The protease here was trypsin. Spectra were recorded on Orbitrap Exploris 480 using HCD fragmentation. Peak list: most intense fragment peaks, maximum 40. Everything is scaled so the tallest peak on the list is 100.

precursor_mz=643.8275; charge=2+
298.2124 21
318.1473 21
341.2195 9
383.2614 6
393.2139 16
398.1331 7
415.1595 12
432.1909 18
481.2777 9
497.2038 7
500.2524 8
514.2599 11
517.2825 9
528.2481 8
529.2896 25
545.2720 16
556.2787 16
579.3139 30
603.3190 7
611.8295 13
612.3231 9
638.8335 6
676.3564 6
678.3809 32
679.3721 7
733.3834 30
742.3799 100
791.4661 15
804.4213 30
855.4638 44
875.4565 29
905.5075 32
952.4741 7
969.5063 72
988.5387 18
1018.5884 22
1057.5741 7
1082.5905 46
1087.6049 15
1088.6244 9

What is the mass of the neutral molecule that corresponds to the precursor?
Evaluating 2 × (m/z − 1.00728) gives 1285.640 Da.

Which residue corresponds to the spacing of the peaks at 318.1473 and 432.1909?
gap=114.0436; residue=asparagine (N); residue mass=114.0429

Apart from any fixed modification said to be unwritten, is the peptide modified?
Yes. What should be reported: oxidation on M2 and oxidation on M9.

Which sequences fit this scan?
1) GM(+15.99)INLVSYM(+15.99)VK (prob. 99%)

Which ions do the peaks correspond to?
318.1473: b3+, 341.2195: internal INL, 393.2139: y3+, 415.1595: b4-NH3+, 432.1909: b4+, 481.2777: b5-CH4SO+, 497.2038: internal VSYM(+15.99), 517.2825: a5+, 528.2481: b5-NH3+, 545.2720: b5+, 556.2787: y4+, 579.3139: y5-CH4SO+, 611.8295: parent-CH4SO++, 678.3809: y6-CH4SO+, 742.3799: y6+, 791.4661: y7-CH4SO+, 855.4638: y7+, 905.5075: y8-CH4SO+, 952.4741: y8-NH3+, 969.5063: y8+, 1018.5884: y9-CH4SO+, 1082.5905: y9+

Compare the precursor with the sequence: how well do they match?
theoretical_mz=643.8278; error=-0.5 ppm.

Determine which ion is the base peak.
That's y6+ at m/z 742.3799, in other words the last 6 residues (VSYMVK), charge 1+.

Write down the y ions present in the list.
y3, y4, y6, y7, y8 and y9.

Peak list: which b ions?
b3, b4 and b5.